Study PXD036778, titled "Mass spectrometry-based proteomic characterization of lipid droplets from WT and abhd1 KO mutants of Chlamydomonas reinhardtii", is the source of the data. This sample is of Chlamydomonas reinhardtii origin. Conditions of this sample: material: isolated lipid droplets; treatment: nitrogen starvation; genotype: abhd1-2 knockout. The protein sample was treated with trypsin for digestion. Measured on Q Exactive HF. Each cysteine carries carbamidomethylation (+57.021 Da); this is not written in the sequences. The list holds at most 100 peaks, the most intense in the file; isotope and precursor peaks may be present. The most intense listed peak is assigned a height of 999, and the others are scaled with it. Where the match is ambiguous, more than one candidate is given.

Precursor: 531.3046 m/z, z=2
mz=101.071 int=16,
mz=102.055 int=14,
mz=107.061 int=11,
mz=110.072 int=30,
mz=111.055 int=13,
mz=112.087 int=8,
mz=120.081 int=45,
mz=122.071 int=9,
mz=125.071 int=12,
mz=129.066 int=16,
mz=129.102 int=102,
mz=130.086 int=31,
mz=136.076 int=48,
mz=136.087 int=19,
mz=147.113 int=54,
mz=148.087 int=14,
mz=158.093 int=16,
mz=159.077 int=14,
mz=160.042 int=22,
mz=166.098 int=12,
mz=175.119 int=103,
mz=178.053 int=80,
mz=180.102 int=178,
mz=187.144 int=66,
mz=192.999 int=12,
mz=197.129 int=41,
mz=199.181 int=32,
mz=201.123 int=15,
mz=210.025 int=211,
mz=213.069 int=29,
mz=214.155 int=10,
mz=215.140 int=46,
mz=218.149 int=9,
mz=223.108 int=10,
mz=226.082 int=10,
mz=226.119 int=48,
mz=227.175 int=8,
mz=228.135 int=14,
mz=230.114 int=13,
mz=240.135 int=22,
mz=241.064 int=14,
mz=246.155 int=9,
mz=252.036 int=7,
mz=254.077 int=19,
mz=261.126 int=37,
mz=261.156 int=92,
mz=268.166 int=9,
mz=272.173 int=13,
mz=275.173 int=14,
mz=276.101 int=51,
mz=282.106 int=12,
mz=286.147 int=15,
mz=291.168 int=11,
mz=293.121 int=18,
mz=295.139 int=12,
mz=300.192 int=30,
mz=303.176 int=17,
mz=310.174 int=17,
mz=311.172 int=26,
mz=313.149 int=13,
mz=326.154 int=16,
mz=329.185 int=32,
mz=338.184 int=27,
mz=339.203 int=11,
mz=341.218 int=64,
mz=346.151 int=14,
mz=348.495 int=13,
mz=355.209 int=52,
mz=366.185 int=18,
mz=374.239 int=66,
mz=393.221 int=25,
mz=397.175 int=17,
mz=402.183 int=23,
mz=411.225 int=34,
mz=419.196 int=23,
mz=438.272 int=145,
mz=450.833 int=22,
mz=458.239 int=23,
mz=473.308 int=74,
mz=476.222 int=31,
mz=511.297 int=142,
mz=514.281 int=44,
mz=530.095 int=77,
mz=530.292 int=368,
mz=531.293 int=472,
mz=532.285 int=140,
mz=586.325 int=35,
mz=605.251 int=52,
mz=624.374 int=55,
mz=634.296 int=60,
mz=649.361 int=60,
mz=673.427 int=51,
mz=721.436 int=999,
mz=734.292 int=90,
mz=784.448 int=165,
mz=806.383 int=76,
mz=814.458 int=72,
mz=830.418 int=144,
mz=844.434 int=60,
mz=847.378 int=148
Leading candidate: LM[+15.9949]QTVVLNK, 90%
Elemental formula: C46H84N12O14S | Calculated mass: 1060.5951 Da | Share of listed intensity explained: 10% | Protein: Uncharacterized protein (CHLRE_01g017050v5, A0A2K3E5T9) | Measured neutral mass: 1060.595 Da | Order not shown by the fragments: L1-M2, T4-V5
Peak identities:
129.102	y1-H2O+
261.156	y2+
473.308	y4+
374.239	y3+
624.374	b6-CH4SO+
147.113	y1+
673.427	y6+
197.129	b2-CH4SO+
261.126	b2+
130.086	y1-NH3+
101.071	immonium Q